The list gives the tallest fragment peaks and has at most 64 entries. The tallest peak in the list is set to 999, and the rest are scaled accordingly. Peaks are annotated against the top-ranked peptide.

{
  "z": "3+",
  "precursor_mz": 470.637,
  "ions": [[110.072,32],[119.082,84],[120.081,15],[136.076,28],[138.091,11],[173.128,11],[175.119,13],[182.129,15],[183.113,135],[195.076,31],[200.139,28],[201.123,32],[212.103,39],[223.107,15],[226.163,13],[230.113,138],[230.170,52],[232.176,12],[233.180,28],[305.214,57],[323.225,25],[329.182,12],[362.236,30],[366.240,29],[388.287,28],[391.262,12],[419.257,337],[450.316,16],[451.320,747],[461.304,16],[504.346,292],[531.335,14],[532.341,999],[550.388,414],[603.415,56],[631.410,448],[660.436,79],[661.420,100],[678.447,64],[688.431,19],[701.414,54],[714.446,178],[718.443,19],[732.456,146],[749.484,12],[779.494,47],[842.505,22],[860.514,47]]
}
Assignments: 451.320 -> y1+; 226.163 -> y1++; 550.388 -> y2+; 678.447 -> y3+; 779.494 -> y4+; 362.236 -> b1+; 419.257 -> b2+; 532.341 -> b3+; 631.410 -> b4+; 732.456 -> b5+; 860.514 -> b6+; 660.436 -> y3-H2O+; 661.420 -> y3-NH3+; 714.446 -> b5-H2O+; 842.505 -> b6-H2O+; 391.262 -> a2+; 504.346 -> a3+; 603.415 -> a4+; 173.128 -> internal-VT-CO; 183.113 -> internal-VT-H2O; 201.123 -> internal-VT; 212.103 -> internal-TQ-H2O; 230.113 -> internal-TQ; 329.182 -> internal-VTQ; 305.214 -> cleaved tag
ID: [+304.2071]-GGIVTQVK[+304.2071]
Probability correct: 0.99
Chemical formula: C51[13C]14H114N12[15N]4O17
Calculated monoisotopic mass: 1408.8899 Da
Explained intensity: 88%
Backbone bonds with an ion: 7 of 7
Protein: E1 ubiquitin-activating enzyme (UBA1, A0A9F5IFX0)
Protein positions: 289-296
Protein's organism: Python bivittatus
Observed mass: 1408.889 Da
Order not shown by the fragments: none

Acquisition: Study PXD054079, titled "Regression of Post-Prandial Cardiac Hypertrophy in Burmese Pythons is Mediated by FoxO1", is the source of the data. The sample comes from Python bivittatus. The sample: material: heart ventricle tissue; mixed: pooled feeding timepoints (TMT multiplex). The protease here was trypsin. The peptides were measured on Q Exactive HF-X. The peak lists were processed by MaxQuant, which moves fragments of known charge to their 1+ m/z.